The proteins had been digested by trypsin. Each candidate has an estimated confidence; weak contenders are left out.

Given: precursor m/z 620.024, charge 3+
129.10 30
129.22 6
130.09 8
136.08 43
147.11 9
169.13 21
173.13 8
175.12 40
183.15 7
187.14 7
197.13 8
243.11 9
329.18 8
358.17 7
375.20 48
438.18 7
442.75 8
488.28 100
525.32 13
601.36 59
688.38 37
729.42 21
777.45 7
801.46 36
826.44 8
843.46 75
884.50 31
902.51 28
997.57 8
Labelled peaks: 175.12 (y1), 375.20 (y3), 488.28 (y4), 601.36 (y5), 729.42 (y6), 843.46 (y7), 525.32 (b4), 688.38 (b5), 801.46 (b6), 902.51 (b7), 358.17 (y3-NH3), 826.44 (y7-NH3), 884.50 (b7-H2O), 442.75 (b7-H2O^2), 243.11 (internal NQ), 329.18 (internal TIN), 136.08 (imm Y)
Sequence: [Delta:H(2)C(2)]-KLWAYLTINQLLAER (confidence 0.25) or other (confidence 0.75)